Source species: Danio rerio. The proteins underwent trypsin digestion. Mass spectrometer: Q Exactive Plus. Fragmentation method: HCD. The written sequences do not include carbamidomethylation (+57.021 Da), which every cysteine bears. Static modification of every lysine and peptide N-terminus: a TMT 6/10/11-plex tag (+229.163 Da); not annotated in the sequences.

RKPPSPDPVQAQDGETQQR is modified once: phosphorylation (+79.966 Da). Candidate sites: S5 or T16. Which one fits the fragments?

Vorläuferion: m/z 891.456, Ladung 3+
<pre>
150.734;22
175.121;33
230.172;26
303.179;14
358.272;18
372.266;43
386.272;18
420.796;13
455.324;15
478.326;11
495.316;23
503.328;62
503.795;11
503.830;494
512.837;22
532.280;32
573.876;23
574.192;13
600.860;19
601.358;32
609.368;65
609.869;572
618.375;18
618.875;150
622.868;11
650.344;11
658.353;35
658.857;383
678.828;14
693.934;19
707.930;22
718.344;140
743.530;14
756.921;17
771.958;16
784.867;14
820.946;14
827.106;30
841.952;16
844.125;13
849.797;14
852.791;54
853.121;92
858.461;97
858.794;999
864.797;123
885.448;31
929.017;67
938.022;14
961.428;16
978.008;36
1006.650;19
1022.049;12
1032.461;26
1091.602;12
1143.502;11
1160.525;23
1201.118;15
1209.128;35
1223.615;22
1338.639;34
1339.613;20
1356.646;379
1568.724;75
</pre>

The modification lies on S5, hence RKPPS(+79.97)PDPVQAQDGETQQR. Ion(s) b7(2+) at 658.857, y6 at 718.344 and y12 at 1356.646: match for S5, no match for T16.

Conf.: high, 99%
Marked peaks: {"175.12": "y1", "303.18": "y2", "532.28": "y4", "718.34": "y6", "961.43": "y8", "1032.46": "y9", "1160.53": "y10", "1356.65": "y12", "678.83": "y12(2+)", "1568.72": "y14", "784.87": "y14(2+)", "386.27": "b1", "743.53": "b2", "372.27": "b2(2+)", "420.80": "b3(2+)", "658.86": "b7(2+)", "756.92": "b9(2+)", "820.95": "b10(2+)", "978.01": "b13(2+)", "1143.50": "y10-NH3", "1338.64": "y12-H2O", "1339.61": "y12-NH3", "1006.65": "b5-H3PO4", "503.83": "b5-H3PO4(2+)", "609.87": "b7-H3PO4(2+)", "650.34": "b7-NH3(2+)", "707.93": "b9-H3PO4(2+)", "771.96": "b10-H3PO4(2+)", "929.02": "b13-H3PO4(2+)", "1022.05": "b15-H3PO4(2+)", "358.27": "a1", "858.79": "parent-H3PO4(3+)", "885.45": "parent-H2O(3+)", "574.19": "internal PPS(+79.97)PD"}